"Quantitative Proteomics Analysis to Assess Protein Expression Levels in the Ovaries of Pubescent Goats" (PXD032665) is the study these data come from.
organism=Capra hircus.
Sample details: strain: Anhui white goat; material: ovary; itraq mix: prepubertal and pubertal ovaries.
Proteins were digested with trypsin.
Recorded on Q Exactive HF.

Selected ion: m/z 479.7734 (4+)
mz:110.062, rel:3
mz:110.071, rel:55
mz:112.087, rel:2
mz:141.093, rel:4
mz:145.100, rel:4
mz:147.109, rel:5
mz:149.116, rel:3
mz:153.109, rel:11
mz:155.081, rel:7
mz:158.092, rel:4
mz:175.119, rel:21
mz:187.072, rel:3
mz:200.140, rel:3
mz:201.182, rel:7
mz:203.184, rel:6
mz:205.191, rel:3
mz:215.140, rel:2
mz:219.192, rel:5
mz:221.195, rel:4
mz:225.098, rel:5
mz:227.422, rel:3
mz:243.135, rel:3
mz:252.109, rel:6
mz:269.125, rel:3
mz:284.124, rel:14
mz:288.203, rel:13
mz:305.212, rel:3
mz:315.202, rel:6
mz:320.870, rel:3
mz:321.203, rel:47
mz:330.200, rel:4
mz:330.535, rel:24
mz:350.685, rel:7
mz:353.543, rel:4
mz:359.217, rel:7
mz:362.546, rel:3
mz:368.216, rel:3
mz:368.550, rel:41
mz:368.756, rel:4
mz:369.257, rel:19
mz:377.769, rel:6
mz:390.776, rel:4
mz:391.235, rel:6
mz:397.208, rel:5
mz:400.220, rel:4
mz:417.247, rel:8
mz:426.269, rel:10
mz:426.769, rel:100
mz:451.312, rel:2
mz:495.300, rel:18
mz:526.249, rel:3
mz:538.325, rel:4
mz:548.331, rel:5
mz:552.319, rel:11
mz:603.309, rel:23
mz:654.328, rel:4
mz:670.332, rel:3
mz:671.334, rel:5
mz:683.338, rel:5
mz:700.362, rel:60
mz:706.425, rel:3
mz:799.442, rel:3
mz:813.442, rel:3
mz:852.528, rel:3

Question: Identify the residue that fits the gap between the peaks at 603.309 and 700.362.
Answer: The two peaks differ by 97.053; this matches proline (P), residue mass 97.053.

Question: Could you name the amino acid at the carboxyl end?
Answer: R, arginine.

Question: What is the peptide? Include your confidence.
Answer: (+304.21)-K(+304.21)DHNIPGELER [99%]

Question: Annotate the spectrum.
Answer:
y1	175.119
y3	417.247
y5	603.309
y6	700.362
y6^2+	350.685
y7	813.442
b1^2+	369.257
b2	852.528
b2^2+	426.769
b3^2+	495.300
b3^3+	330.535
b4^2+	552.319
b4^3+	368.550
y1-NH3	158.092
y3-NH3	400.220
y6-NH3	683.338
internal PG	155.081
internal GE	187.072
internal EL-CO	215.140
internal EL	243.135
internal HN	252.109
internal PGE	284.124
internal IPGE	397.208
internal PGELE	526.249
imm(H)	110.071
imm(R-NH3)	112.087
tag ion	305.212

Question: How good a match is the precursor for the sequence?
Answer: The calculated m/z is 479.7757, so the error is -4.8 ppm.

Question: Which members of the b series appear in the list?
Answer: b1, b2, b3 and b4.

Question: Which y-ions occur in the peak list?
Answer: y1, y3, y5, y6 and y7.